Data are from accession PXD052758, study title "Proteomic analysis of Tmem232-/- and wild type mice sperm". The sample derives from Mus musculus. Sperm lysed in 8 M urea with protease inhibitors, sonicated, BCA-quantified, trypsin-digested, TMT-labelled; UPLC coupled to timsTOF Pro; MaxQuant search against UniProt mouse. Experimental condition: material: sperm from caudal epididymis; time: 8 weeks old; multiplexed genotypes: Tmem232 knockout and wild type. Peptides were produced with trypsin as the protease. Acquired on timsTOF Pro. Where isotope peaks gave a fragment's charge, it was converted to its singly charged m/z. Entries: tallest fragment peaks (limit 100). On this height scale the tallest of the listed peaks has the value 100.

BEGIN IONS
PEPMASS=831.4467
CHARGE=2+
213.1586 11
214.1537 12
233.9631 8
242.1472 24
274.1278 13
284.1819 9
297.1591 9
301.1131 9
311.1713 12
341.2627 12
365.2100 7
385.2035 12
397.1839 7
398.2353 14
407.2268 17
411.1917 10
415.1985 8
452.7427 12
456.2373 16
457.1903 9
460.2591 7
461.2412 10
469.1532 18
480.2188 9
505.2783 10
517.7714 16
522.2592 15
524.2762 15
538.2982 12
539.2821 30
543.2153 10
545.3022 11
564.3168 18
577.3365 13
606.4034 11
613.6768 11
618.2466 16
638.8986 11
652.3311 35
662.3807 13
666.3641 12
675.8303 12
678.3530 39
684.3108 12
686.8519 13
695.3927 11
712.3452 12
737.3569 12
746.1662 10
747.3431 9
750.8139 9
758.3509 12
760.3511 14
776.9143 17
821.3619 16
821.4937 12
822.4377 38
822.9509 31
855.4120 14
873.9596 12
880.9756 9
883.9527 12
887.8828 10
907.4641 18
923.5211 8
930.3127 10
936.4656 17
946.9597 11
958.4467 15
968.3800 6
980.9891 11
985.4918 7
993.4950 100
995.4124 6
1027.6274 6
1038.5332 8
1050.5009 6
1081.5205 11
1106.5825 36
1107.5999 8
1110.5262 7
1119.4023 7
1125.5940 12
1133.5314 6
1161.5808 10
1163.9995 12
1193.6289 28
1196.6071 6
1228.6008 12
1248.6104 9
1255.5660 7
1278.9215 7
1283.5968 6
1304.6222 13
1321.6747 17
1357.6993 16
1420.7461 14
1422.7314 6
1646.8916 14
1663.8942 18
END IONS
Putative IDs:
1) QIVQSISDLNEIFR - 99%
PTMs: none
Intensity explained: 30%
Taxon: Mus musculus
Residues whose order the peaks leave open: Q1-I2, S7-L9, E11-R14
Ion assignments: a2 = 214.1537 | b2 = 242.1472 | b5-H2O = 538.2982 | b5-NH3 = 539.2821 | y4 = 564.3168 | y11-H2O^2 = 652.3311 | y5 = 678.3530 | precursor-H2O^2 = 822.4377 | y8 = 993.4950 | y9 = 1106.5825 | y10 = 1193.6289 | y11-NH3 = 1304.6222 | y11 = 1321.6747 | y12 = 1420.7461